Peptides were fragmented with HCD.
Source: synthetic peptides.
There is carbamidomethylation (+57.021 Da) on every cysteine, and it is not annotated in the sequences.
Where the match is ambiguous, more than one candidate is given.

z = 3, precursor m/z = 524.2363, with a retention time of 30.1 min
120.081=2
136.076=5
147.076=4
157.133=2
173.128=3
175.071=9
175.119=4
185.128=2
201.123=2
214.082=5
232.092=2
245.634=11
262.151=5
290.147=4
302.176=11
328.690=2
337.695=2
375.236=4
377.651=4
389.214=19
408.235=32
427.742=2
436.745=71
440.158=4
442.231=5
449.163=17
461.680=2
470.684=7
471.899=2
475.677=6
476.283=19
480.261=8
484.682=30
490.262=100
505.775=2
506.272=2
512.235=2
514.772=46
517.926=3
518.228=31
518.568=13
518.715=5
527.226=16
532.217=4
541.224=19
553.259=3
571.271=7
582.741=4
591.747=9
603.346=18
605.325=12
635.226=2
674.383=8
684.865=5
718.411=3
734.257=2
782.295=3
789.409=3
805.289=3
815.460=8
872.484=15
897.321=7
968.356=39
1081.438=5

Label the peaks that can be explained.
175.119,y1 +R
290.147,y2 +D
389.214,y3 +V
490.262,y4 +T
245.634,y4++
603.346,y5 +I
302.176,y5++
674.383,y6 +A
337.695,y6++
789.409,y7 +D
635.226,b5
782.295,b6 +F
897.321,b7 +D
449.163,b7++
968.356,b8 +A
484.682,b8++
1081.438,b9 +I
541.224,b9++
591.747,b10++ +T
328.690,y6-H2O++
440.158,b7-H2O++
475.677,b8-H2O++
532.217,b9-H2O++
582.741,b10-H2O++
518.228,precursor-H2O+++
147.076,int(SS-CO)
157.133,int(AI-CO)
173.128,int(TV-CO)
175.071,int(SS)
185.128,int(AI)
201.123,int(TV)
120.081,imm. F
136.076,imm. Y

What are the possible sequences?
YCHSSFDAITVDR 0.99

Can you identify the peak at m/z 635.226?
For m/z 635.226, the assignment is b5: the first 5 residues (YCHSS), charge 1+.

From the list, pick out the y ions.
y1, y2, y3, y4, y5, y6 and y7.

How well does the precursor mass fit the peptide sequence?
The error is -0.7 ppm relative to the theoretical m/z of 524.2367.